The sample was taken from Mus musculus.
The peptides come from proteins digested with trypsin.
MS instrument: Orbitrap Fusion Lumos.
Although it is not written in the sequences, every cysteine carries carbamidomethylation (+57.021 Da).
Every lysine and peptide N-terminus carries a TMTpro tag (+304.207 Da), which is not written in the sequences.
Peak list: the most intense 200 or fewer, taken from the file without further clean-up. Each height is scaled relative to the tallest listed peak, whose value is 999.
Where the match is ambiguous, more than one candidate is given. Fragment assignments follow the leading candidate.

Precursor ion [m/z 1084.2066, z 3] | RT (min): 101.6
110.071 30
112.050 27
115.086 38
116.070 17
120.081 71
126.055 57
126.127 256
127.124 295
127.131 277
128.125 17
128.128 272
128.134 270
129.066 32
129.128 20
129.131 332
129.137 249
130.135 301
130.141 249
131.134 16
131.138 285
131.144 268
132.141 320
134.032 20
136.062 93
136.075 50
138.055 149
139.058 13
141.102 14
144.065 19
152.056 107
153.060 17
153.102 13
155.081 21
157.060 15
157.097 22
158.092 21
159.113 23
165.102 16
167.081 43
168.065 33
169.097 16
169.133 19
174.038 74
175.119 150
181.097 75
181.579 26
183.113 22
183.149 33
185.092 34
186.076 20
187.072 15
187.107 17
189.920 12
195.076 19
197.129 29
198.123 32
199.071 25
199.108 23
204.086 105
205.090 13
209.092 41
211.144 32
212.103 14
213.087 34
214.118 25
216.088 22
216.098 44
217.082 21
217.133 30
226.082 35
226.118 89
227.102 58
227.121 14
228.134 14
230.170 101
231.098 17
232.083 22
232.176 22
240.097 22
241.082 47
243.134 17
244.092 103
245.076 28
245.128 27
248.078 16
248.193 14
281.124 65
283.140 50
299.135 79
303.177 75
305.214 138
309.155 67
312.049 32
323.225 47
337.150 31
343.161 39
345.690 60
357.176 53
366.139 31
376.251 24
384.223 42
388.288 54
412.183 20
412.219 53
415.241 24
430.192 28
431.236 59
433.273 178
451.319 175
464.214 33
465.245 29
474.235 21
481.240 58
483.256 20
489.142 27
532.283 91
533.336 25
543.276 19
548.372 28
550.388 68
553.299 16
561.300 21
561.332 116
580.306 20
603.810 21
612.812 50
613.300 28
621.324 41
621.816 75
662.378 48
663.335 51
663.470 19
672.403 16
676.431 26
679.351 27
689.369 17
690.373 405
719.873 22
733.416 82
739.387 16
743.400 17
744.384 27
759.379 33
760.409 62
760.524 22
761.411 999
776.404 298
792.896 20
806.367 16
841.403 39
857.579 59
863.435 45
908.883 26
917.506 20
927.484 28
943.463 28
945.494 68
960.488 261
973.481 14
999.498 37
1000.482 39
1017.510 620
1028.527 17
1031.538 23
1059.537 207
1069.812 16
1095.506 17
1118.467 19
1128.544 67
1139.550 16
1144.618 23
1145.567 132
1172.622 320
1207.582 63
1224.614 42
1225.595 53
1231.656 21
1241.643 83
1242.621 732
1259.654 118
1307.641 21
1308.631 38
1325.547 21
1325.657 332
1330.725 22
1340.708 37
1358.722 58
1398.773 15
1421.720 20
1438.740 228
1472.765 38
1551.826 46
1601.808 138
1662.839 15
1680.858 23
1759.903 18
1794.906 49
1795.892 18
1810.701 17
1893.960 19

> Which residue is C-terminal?
Arginine, i.e. R.

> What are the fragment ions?
175.119 y(1) | 303.177 y(2) | 431.236 y(3) | 532.283 y(4) | 679.351 y(5) | 776.404 y(6) | 863.435 y(7) | 960.488 y(8) | 1017.510 y(9) | 1145.567 y(10) | 1242.621 y(11) | 621.816 y(11)^2+ | 433.273 b(1) | 561.332 b(2) | 690.373 b(3) | 761.411 b(4) | 945.494 b(6) | 1059.537 b(7) | 1172.622 b(8) | 1259.654 b(9) | 1358.722 b(10) | 1472.765 b(11) | 1601.808 b(12) | 158.092 y(1)-17 | 759.379 y(6)-17 | 943.463 y(8)-17 | 999.498 y(9)-18 | 1000.482 y(9)-17 | 1128.544 y(10)-17 | 1224.614 y(11)-18 | 1225.595 y(11)-17 | 612.812 y(11)-18^2+ | 613.300 y(11)-17^2+ | 1325.657 y(12)-98 | 663.335 y(12)-98^2+ | 1438.740 y(13)-98 | 719.873 y(13)-98^2+ | 1551.826 y(14)-98 | 1680.858 y(15)-98 | 1794.906 y(16)-98 | 743.400 b(4)-18 | 744.384 b(4)-17 | 927.484 b(6)-18 | 1241.643 b(9)-18 | 1340.708 b(10)-18 | 533.336 a(2) | 662.378 a(3) | 733.416 a(4) | 917.506 a(6) | 1031.538 a(7) | 1231.656 a(9) | 1330.725 a(10) | 141.102 int(AP-28) | 155.081 int(GP) | 157.097 int(PS-28) | 159.113 int(SV-28) | 167.081 int(PS-18) | 169.097 int(AP) | 185.092 int(PS) | 187.107 int(SV) | 198.123 int(PQ-28) | 214.118 int(VN) | 216.098 int(NE-28) | 217.133 int(PF-28) | 226.082 int(NE-18) | 226.118 int(PQ) | 228.134 int(NL) | 243.134 int(EL) | 244.092 int(NE) | 245.128 int(PF) | 281.124 int(PSN-18) | 283.140 int(PQG) | 299.135 int(PSN) | 343.161 int(VNE) | 357.176 int(NEL) | 412.219 int(PSNL) | 430.192 int(SVNE) | 474.235 int(PFTQ) | 120.081 F immonium | 305.214 whole tag | 126.127 tag reporter | 127.124 tag reporter | 127.131 tag reporter | 128.125 tag reporter | 128.128 tag reporter | 128.134 tag reporter | 129.128 tag reporter | 129.131 tag reporter | 129.137 tag reporter | 130.135 tag reporter | 130.141 tag reporter | 131.134 tag reporter | 131.138 tag reporter | 131.144 tag reporter | 132.141 tag reporter | 227.121 int(PQ) 13C

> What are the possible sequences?
- QQEAPSNLSVNELLT[Phospho]PQGPSPFTQQR 99%

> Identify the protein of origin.
Serine/threonine-protein kinase A-Raf (Araf, P04627), residues 167 to 192.

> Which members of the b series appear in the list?
b1, b2, b3, b4, b6, b7, b8, b9, b10, b11 and b12.